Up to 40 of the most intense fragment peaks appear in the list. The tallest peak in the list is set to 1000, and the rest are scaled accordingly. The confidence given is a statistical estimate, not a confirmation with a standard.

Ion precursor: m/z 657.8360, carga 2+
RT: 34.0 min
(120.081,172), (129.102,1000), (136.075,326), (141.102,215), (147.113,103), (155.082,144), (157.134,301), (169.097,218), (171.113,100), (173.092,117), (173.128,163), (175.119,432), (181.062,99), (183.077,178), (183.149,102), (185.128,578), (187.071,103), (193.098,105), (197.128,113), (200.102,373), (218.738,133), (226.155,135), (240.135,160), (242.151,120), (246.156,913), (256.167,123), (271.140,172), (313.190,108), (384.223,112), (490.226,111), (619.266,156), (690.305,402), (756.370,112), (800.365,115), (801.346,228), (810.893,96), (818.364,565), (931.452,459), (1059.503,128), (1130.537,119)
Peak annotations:
175.12 → y1
246.16 → y2
490.23 → y4
619.27 → y5
690.31 → y6
818.36 → y7
931.45 → y8
1059.50 → y9
1130.54 → y10
185.13 → b2
256.17 → b3
384.22 → b4
157.13 → a2
187.07 → DA internal
200.10 → AQ internal
242.15 → QL internal
271.14 → AAQ internal
Top hit: LAAQLQAEEDAR, probability 0.99
Molecular formula: C54H91N17O21
Precursor mass error: -0.1 ppm
Share of listed intensity explained: 55%
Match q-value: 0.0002
Neutral mass: 1313.657 Da

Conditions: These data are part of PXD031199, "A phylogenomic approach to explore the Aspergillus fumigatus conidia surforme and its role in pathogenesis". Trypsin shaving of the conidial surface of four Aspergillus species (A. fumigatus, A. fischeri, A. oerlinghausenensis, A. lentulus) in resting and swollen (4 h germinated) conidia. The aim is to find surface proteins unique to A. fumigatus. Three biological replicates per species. The sample: material: conidial surface peptides (trypsin shaving); medium: potato dextrose agar. The protein sample was treated with trypsin for digestion. Instrument of acquisition: Q Exactive HF.